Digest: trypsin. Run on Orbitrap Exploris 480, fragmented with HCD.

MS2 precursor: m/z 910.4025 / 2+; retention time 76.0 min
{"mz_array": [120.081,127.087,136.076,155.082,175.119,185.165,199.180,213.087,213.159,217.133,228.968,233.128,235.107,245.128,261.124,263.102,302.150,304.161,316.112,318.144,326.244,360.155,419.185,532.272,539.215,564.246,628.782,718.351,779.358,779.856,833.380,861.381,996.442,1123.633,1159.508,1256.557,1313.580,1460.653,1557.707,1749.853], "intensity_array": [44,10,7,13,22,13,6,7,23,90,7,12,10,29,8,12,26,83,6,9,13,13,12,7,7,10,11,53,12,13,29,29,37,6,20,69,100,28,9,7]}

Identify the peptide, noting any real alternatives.
FDPFGPYYDWIDER - near certain, 99%

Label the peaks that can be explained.
120.081 [immonium F] | 127.087 [int(GP-CO)] | 136.076 [immonium Y] | 155.082 [int(GP)] | 175.119 [y1+] | 213.087 [int(DP)] | 217.133 [int(PF-CO)] | 233.128 [int(PY-CO)] | 235.107 [a2+] | 245.128 [int(PF)] | 261.124 [int(PY)] | 263.102 [b2+] | 302.150 [int(PFG)] | 304.161 [y2+] | 318.144 [int(GPY)] | 360.155 [b3+] | 419.185 [y3+] | 532.272 [y4+] | 539.215 [int(PYYD)] | 564.246 [b5+] | 628.782 [y9++] | 718.351 [y5+] | 779.358 [y12++] | 779.856 [y12++ 13C] | 833.380 [y6+] | 996.442 [y7+] | 1159.508 [y8+] | 1256.557 [y9+] | 1313.580 [y10+] | 1460.653 [y11+] | 1557.707 [y12+]

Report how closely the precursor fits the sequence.
Calculated m/z: 910.4018; error: +0.8 ppm.